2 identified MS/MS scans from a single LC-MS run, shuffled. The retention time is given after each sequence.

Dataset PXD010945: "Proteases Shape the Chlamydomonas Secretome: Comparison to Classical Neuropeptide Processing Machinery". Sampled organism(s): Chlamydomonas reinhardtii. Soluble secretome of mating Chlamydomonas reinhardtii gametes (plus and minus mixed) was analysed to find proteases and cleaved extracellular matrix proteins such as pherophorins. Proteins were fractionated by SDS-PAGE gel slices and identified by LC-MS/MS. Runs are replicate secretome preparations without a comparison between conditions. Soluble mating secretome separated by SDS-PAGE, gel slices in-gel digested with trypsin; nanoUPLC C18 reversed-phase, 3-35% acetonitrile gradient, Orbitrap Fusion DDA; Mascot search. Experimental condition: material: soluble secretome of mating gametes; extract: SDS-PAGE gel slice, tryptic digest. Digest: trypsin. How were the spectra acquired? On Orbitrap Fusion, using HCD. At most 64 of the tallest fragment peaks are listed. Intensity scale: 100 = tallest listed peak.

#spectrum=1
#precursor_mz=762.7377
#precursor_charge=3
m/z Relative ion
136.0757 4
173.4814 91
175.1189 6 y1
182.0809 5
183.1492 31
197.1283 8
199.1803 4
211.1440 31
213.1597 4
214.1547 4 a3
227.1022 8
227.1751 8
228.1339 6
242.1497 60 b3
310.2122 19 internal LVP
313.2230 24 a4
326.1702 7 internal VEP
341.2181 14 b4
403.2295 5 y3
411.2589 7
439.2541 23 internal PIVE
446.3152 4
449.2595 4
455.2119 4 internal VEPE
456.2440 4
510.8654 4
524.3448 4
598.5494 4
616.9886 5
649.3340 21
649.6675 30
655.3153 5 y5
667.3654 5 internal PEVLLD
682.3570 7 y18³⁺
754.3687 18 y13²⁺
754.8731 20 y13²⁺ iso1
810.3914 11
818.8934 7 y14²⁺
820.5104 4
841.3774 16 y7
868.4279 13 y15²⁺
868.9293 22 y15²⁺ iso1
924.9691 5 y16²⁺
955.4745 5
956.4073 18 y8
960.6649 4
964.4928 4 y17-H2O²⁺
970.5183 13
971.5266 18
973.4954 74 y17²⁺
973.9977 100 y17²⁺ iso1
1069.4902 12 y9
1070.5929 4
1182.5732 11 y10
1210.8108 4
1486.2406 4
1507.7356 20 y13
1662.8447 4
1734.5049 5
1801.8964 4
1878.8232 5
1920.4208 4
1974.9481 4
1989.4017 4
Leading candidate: AGLVPIVEPEVLLDGEHDIDR
Certainty: 99%
Eluted at 112.1 min

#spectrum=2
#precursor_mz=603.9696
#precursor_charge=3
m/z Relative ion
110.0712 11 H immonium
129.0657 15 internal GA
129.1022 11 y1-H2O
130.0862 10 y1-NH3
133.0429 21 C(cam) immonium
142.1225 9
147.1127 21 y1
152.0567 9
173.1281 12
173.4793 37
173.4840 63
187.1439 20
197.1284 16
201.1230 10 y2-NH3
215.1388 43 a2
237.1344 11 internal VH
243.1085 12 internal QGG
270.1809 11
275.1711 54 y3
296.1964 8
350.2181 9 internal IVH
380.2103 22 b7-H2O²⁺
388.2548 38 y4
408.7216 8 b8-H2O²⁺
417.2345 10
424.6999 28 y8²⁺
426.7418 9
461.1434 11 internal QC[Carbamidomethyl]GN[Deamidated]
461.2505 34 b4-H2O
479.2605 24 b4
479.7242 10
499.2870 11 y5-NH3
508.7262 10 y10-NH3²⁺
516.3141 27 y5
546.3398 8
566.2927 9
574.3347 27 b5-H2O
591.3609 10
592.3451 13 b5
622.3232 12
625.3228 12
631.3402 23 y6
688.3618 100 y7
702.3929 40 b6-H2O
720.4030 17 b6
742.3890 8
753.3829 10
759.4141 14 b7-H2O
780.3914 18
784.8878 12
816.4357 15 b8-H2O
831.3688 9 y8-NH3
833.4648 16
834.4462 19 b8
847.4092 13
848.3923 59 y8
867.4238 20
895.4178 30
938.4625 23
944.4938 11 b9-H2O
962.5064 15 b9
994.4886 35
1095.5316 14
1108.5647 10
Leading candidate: EIVHIQGGQC[Carbamidomethyl]GN[Deamidated]QIGAK
Certainty: 98%
Eluted at 50.5 min